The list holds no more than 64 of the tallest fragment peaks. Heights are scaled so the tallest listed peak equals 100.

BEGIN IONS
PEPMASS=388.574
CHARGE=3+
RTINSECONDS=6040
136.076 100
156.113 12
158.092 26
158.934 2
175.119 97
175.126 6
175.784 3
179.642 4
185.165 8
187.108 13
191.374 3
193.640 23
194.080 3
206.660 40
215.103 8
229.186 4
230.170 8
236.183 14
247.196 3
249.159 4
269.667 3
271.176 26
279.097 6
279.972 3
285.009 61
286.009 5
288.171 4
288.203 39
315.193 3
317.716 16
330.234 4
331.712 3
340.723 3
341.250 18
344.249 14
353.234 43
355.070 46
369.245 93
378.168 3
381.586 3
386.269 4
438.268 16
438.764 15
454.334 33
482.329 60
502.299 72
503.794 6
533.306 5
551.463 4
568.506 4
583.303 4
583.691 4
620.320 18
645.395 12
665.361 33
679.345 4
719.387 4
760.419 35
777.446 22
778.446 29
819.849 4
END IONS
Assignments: 136.076 -> immonium Y; 158.092 -> y1-NH3; 175.119 -> y1; 187.108 -> int(DV-CO); 193.640 -> b1^2+; 215.103 -> int(DV); 230.170 -> cleaved tag; 271.176 -> y2-NH3; 279.097 -> int(YD); 288.203 -> y2; 331.712 -> b3^2+; 378.168 -> int(YDV); 386.269 -> b1; 438.764 -> b5^2+; 482.329 -> b2-NH3; 502.299 -> y4; 645.395 -> b3-NH3; 665.361 -> y5; 760.419 -> b4-NH3; 777.446 -> b4; 778.446 -> y6
Putative peptide: (+229.16)-RLYDVLR
Confidence: firm, 99%
Molecular formula: C50[13C]4H91N14[15N]O13
Monoisotopic mass: 1162.7025 Da
Intensity explained: 54%
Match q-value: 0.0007
Protein match: Complement factor D (CFD, P00746)
Position in protein: 93-99
Species: Homo sapiens
Order taken from the database: none

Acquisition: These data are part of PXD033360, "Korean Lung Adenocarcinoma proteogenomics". Sample source (organism): Homo sapiens. Protein cleavage by trypsin. The measurements used Q Exactive as the mass spectrometer and HCD for fragmentation.